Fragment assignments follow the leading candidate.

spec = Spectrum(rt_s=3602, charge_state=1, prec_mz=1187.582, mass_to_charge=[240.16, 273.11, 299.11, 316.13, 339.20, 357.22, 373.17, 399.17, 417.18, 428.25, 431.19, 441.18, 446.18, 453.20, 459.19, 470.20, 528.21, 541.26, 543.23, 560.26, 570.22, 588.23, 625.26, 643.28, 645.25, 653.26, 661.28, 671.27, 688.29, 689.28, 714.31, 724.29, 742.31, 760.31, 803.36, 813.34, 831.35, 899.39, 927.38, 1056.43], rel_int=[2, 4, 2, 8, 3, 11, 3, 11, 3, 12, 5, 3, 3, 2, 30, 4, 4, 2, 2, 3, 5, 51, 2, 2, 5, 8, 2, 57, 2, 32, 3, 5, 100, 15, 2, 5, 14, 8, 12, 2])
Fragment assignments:
* 428.25 = y5
* 459.19 = b3 +[Acetyl]-TEW
* 588.23 = b4 +E
* 689.28 = b5 +T
* 760.31 = b6 +A
* 831.35 = b7 +A
* 339.20 = y4-H2O
* 671.27 = b5-H2O
* 742.31 = b6-H2O
* 813.34 = b7-H2O
* 431.19 = a3
* 661.28 = a5
* 803.36 = a7
* 316.13 = int EW
* 373.17 = int ETAA
* 399.17 = int WET-H2O
* 417.18 = int WET
Match: [Acetyl]-TEWETAAPAVA
Certainty: 99%
Mods: acetylation on the N-terminus
Formula: C53H78N12O19
Calculated monoisotopic mass: 1186.5506 Da
Intensity explained: 79%
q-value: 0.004
Protein match: Small ribosomal subunit protein uS7 (RPS5, P46782)
Protein's organism: Homo sapiens
Neutral mass: 1186.575 Da
Order not shown by the fragments: T1-W3, P8-A11

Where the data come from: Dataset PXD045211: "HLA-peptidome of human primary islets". Material from Homo sapiens was analysed. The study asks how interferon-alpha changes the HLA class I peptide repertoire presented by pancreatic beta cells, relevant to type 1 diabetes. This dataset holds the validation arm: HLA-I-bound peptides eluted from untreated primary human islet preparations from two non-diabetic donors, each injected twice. Note that the peptides were measured with no protease digestion. The mass spectrometer used for acquisition was timsTOF SCP.